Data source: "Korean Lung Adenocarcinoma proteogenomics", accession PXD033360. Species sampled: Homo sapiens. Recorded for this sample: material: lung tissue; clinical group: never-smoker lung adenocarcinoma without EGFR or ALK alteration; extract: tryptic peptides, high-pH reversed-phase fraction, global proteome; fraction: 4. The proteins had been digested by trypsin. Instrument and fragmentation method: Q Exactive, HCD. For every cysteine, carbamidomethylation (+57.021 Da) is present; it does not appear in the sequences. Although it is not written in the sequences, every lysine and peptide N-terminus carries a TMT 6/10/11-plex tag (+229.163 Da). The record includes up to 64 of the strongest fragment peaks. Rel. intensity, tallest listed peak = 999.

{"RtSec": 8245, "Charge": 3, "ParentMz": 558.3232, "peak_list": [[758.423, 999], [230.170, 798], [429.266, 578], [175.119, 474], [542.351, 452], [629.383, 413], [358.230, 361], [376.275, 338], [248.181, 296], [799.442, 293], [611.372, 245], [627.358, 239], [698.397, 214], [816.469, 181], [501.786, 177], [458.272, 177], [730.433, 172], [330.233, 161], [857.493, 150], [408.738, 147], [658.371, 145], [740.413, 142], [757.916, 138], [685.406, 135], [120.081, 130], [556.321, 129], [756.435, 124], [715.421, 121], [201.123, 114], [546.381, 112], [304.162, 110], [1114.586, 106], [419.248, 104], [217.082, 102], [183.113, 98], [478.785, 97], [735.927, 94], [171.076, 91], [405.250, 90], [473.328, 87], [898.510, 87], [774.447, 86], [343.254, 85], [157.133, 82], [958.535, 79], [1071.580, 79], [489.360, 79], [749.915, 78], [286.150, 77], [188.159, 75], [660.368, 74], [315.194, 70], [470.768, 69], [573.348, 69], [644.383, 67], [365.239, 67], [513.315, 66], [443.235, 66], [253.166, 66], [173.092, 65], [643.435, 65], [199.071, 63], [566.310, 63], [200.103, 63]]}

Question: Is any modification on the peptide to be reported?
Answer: No, none.

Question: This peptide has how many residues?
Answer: Length: 13 residues.

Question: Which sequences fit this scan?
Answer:
#1 QALSEVTAALRER, probability 99%

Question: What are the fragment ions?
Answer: 175.119: y1; 304.162: y2; 573.348: y4; 644.383: y5; 715.421: y6; 816.469: y7; 408.738: y7 2+; 458.272: y8 2+; 566.310: y10 2+; 658.371: y12 2+; 358.230: b1; 429.266: b2; 542.351: b3; 629.383: b4; 758.423: b5; 857.493: b6; 958.535: b7; 685.406: b11 2+; 286.150: y2-H2O; 443.235: y3-NH3; 556.321: y4-NH3; 627.358: y5-NH3; 698.397: y6-NH3; 799.442: y7-NH3; 898.510: y8-NH3; 1114.586: y10-NH3; 611.372: b4-H2O; 740.413: b5-H2O; 330.233: a1; 730.433: a5; 173.092: int(TA); 183.113: int(LS-H2O); 199.071: int(SE-H2O); 201.123: int(LS); 217.082: int(SE); 230.170: cleaved tag

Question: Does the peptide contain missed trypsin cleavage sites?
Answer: 1, C-terminal to R11.

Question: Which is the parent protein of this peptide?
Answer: Stromal interaction molecule 1 (STIM1, Q13586), residues 414 to 426.

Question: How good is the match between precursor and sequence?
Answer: +0.4 ppm, based on a calculated m/z of 558.3230.